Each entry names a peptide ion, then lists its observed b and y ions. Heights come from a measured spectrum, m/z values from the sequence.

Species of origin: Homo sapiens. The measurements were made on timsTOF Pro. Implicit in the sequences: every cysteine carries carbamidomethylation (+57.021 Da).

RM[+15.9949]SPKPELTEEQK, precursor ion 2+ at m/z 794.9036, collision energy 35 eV
(404.214,999) [y3]
(533.257,567) [y4]
(616.324,711) [b5]
(713.376,686) [b6]
(747.388,754) [y6]
(842.419,517) [b7]
(876.431,728) [y7]
(1056.551,991) [b9]
(1185.593,906) [b10]
(1314.636,652) [b11]

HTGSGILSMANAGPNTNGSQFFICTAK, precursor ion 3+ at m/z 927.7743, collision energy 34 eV
(319.198,201) [y3]
(479.228,999) [y4]
(592.312,249) [y5]
(687.330,423) [y12^2]
(739.381,310) [y6]
(792.877,319) [y14^2]
(812.381,489) [b17^2]
(821.388,323) [y15^2]
(856.907,637) [y16^2]
(886.449,319) [y7]
(913.928,781) [y17^2]
(949.447,397) [y18^2]
(1014.508,131) [y8]
(1014.967,358) [y19^2]
(1058.483,406) [y20^2]
(1095.505,161) [b22^2]
(1101.540,284) [y9]
(1115.025,441) [y21^2]
(1158.561,166) [y10]
(1272.604,244) [y11]
(1373.652,362) [y12]

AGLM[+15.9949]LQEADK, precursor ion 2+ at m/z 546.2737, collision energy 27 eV
(462.219,648) [y4]
(502.269,470) [b5]
(590.278,437) [y5]
(703.362,562) [y6]
(850.398,999) [y7]

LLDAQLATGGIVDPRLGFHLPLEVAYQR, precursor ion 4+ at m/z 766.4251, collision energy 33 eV
(227.175,686) [b2]
(342.202,724) [b3]
(413.239,564) [b4]
(488.267,999) [y8^2]
(541.298,488) [b5]
(654.382,488) [b6]
(725.419,633) [b7]
(765.389,267) [y6]
(878.473,801) [y7]
(883.488,412) [b9]
(898.502,465) [y15^2]
(975.526,557) [y8]
(1005.550,595) [y17^2]
(1044.584,488) [b20^2]
(1205.156,854) [y22^2]

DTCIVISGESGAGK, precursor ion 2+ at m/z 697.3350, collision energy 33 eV
(217.082,824) [b2]
(332.193,598) [y4]
(377.113,919) [b3]
(589.265,744) [b5]
(692.321,233) [y8]
(805.405,379) [y9]
(975.445,999) [b9]
(1177.588,262) [y12]